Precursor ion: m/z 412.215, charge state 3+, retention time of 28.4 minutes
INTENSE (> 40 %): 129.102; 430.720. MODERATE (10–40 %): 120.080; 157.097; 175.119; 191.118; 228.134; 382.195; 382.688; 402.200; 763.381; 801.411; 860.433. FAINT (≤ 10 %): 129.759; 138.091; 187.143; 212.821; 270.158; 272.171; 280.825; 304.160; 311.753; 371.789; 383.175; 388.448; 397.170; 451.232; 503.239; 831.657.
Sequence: GVAFPPEHQPR - confident, 99%
Chemical formula: C56H83N17O15 | Intensity explained: 66% | Cleavages seen: 6 of 10 | Protein: DNA topoisomerase 1 (topoI, A0A060HQD6) | Protein's organism: Nitrososphaera viennensis | Precursor neutral mass: 1233.623 Da
Peak assignments:
mz,ion
430.720,y7++
129.102,a2
763.381,y6
120.080,imm F
157.097,b2
382.195,y6++
175.119,y1
228.134,b3
860.433,y7
272.171,y2

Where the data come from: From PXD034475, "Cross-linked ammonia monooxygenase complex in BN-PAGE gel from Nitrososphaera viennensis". The sample is from Nitrososphaera viennensis EN76. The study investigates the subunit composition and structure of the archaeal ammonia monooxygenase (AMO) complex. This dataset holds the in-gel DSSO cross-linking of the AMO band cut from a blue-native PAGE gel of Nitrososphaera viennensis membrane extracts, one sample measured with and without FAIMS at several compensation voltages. Conditions of this sample: strain: EN76; material: membrane protein complex (ammonia monooxygenase band); treatment: DSSO cross-linking; medium: freshwater medium with ammonium chloride and pyruvate, continuous culture; extract: DDM membrane extract, BN-PAGE band 7. Peptides were generated by digestion with trypsin. Setup: Q Exactive HF, HCD.